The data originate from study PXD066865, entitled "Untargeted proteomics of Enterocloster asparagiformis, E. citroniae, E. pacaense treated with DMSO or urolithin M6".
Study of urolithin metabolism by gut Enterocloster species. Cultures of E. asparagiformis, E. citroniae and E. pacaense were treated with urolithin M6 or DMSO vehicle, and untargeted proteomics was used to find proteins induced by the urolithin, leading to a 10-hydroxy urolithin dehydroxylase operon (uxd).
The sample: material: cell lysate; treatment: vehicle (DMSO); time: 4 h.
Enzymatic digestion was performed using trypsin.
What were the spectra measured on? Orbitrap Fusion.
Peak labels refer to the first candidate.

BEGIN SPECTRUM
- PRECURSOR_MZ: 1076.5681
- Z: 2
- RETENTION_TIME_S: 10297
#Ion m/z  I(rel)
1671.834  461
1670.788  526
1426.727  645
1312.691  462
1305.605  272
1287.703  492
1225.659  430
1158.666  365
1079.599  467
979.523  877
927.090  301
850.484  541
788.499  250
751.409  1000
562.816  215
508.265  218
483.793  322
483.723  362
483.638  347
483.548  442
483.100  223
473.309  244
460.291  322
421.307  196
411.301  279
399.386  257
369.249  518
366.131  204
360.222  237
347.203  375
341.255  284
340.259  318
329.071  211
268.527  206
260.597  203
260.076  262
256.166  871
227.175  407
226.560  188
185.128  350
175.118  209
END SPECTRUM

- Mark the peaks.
  y1 at 175.12; b2 at 185.13; internal LL at 227.18; b3 at 256.17; a4 at 341.26; y3 at 347.20; b4 at 369.25; y4 at 460.29; y7 at 751.41; y8 at 850.48; y9 at 979.52; y11 at 1225.66; y12 at 1312.69; y13 at 1426.73; y15 at 1670.79

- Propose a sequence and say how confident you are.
  IAALLDENSFVEVGAYITAR
Est. probability: 99%
Also possible: -

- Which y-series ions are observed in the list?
  y1, y3, y4, y7, y8, y9, y11, y12, y13 and y15.

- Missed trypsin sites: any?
  Zero.

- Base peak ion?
  m/z 751.409 = y7; the last 7 residues (GAYITAR), charge 1+.

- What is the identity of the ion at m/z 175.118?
  m/z 175.118: y1, the last residue (R), charge 1+.